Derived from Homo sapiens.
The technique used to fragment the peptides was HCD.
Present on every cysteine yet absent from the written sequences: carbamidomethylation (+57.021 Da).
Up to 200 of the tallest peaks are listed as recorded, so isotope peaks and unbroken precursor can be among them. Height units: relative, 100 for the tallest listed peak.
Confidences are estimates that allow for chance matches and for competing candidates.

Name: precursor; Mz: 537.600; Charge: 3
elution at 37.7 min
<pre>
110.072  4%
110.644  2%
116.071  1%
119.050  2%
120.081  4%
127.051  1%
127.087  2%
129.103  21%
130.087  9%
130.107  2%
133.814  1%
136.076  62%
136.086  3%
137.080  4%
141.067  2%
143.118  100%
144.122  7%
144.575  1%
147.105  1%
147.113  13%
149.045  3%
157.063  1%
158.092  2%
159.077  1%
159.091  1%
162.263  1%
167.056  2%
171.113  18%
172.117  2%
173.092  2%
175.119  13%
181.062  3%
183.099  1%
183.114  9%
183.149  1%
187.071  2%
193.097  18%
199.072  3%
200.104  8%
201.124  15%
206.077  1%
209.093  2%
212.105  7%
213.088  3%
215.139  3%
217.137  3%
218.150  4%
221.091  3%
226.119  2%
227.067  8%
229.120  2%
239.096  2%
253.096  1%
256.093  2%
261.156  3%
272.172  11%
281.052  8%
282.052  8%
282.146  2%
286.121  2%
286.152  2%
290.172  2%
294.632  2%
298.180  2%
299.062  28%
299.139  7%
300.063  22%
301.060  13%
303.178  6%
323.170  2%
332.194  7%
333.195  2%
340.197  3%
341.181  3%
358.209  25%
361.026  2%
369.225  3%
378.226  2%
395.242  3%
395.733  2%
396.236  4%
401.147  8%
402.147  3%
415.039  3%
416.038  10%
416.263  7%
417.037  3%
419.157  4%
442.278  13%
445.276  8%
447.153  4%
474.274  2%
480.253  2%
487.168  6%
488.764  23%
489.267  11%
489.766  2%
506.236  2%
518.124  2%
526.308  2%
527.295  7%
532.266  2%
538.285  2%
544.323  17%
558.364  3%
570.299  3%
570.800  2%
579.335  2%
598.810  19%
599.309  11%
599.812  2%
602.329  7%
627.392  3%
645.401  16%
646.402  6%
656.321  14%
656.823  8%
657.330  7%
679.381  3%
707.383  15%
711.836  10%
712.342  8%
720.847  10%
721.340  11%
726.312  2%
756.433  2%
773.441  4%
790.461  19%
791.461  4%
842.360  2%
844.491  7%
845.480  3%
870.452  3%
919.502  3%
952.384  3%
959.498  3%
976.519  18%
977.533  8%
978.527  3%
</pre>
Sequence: GLEDGYGEYRIPNK (0.99)
Elemental formula: C71H107N19O24; Calculated mass: 1609.7736 Da; Matched intensity: 52%; Source protein: Alsin (ALS2, Q96Q42); Residues: 1079-1092; Protein's organism: Homo sapiens; Neutral mass: 1609.778 Da; Order not shown by the fragments: G1-L2, R10-I11
Fragment assignments: 143.118 = a2; 136.076 = imm(Y); 358.209 = y3; 488.764 = y8²⁺; 129.103 = y1-H2O; 598.810 = y10²⁺; 790.461 = y6; 171.113 = b2; 193.097 = internal GY-CO; 976.519 = y8; 656.321 = y11²⁺; 147.113 = y1; 599.309 = y10²⁺ 13C; 489.267 = y8²⁺ 13C; 720.847 = y12²⁺; 711.836 = y12-H2O²⁺; 130.087 = y1-NH3; 712.342 = y12-H2O²⁺ 13C; 656.823 = y11²⁺ 13C; 657.330 = y11²⁺ 13C2; 144.122 = a2 13C; 212.105 = internal PN; 791.461 = y6 13C; 137.080 = imm(Y) 13C; 773.441 = y6-NH3; 341.181 = y3-NH3; 959.498 = y8-NH3; 919.502 = y7; 627.392 = y5; 570.299 = y9²⁺; 261.156 = y2; 340.197 = y3-H2O; 221.091 = internal GY; 599.812 = y10²⁺ 13C2; 506.236 = internal GEYR; 395.733 = y6²⁺; 282.146 = b3-H2O; 187.071 = internal GE; 480.253 = y8-NH3²⁺; 172.117 = b2 13C; 489.766 = y8²⁺ 13C2; 570.800 = y9²⁺ 13C; 130.107 = y1-H2O 13C; 159.077 = internal GE-CO